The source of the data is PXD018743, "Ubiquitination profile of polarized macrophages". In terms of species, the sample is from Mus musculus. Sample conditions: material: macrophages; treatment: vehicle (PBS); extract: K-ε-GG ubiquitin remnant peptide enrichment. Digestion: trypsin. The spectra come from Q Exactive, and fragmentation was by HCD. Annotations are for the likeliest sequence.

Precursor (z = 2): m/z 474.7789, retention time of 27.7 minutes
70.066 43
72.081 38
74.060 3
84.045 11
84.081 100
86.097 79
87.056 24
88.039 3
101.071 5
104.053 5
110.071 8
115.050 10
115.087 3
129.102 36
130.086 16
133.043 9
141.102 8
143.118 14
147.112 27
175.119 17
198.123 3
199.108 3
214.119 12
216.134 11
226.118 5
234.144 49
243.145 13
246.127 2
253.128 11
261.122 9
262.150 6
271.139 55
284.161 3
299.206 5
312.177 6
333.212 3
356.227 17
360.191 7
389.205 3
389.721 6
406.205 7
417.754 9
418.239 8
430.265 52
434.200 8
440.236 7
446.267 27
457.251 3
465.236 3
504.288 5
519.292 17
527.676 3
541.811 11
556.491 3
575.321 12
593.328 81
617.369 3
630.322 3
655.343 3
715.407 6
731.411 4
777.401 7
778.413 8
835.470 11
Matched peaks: 70.066 [imm. P], 72.081 [imm. V], 84.081 [imm. K-NH3], 86.097 [imm. L/I], 129.102 [y1-H2O], 130.086 [y1-NH3], 147.112 [y1], 216.134 [y2-H2O], 234.144 [y2], 261.122 [internal YP], 284.161 [internal PVS], 333.212 [y3], 356.227 [b2], 360.191 [internal YPV], 406.205 [internal K[GG]Y], 418.239 [y6 2+], 430.265 [y4], 519.292 [b3], 575.321 [y5-H2O], 593.328 [y5], 715.407 [b5], 835.470 [y6]
Call: LK[GG]YPVSK (prob. 99%)
Monoisotopic mass: 947.5440 Da
Precursor mass error: -0.8 ppm
From protein: Tyrosine-protein kinase BTK (Btk, P35991)
Organism: Mus musculus
Neutral mass: 947.543 Da
Order not fixed by the main ion series: none